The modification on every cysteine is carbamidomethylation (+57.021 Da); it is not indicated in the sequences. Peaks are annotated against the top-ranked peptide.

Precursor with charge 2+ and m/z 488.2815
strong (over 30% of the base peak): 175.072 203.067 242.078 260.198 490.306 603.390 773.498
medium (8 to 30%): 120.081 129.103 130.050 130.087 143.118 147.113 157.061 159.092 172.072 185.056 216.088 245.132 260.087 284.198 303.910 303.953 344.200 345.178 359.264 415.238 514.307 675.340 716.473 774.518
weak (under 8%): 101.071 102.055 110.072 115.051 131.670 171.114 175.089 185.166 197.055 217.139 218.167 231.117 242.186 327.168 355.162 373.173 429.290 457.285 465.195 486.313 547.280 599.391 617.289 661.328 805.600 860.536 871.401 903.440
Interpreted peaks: 175.072: a2, 603.390: y5, 773.498: y7, 242.078: b3-H2O, 260.198: y2, 203.067: b2, 490.306: y4, 185.056: b2-H2O, 129.103: y1-H2O, 147.113: y1, 359.264: y3, 245.132: LM internal, 260.087: b3, 344.200: LMV internal, 143.118: GI-CO internal, 284.198: GIL internal, 415.238: GILM internal, 716.473: y6, 345.178: a4, 130.087: y1-NH3, 373.173: b4, 171.114: GI internal, 242.186: y2-H2O, 217.139: LM-CO internal, 860.536: y8, 355.162: b4-H2O, 231.117: MV internal, 457.285: ILMV internal, 617.289: b6
Peptide: DSGILMVLK, 0.99
Mods: none; Calculated monoisotopic mass: 974.5471 Da; Share of listed intensity explained: 73%; Bond coverage: 8 of 8; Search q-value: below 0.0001; Protein's organism: Mus musculus

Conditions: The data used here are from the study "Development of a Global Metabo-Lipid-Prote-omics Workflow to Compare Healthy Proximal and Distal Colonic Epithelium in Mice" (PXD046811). Sample: Mus musculus. Sample details: genotype: wild type; health: healthy. Digestion of the proteins employed trypsin. The instrument was Q Exactive HF-X, and the fragmentation method was HCD.